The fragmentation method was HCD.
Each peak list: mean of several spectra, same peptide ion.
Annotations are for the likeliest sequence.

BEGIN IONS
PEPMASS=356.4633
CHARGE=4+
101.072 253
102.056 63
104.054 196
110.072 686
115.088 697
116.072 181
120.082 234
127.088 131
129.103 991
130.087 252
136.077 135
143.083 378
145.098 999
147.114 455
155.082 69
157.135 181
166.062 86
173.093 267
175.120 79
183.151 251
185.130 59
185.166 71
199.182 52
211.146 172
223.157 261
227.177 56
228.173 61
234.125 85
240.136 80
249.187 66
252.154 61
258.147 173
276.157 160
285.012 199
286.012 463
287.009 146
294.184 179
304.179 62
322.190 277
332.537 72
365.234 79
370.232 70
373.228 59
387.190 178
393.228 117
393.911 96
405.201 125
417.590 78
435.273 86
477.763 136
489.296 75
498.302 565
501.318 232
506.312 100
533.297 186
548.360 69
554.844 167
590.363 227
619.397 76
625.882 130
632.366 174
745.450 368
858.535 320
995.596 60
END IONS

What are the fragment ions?
147.114  y1 +K
276.157  y2 +E
405.201  y3 +E
533.297  y4 +K
632.366  y5 +V
745.450  y6 +L
373.228  y6++
858.535  y7 +I
995.596  y8 +H
498.302  y8++
332.537  y8+++
554.844  y9++ +L
370.232  y9+++
590.363  y10++ +A
393.911  y10+++
625.882  y11++ +A
417.590  y11+++
173.093  b2 +TA
129.103  y1-H2O
130.087  y1-NH3
258.147  y2-H2O
387.190  y3-H2O
489.296  y8-H2O++
155.082  b2-H2O
501.318  b10-NH3++
145.098  a2
115.088  internal AA-CO
143.083  internal AA
157.135  internal AL-CO
185.130  internal AL
199.182  internal IL-CO
227.177  internal IL
228.173  internal VK
322.190  internal ALH
393.228  internal AALH
435.273  internal ALHI
102.056  imm E
110.072  imm H

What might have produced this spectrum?
TAAALHILVKEEK
Estimated probability: 0.99

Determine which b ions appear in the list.
b2.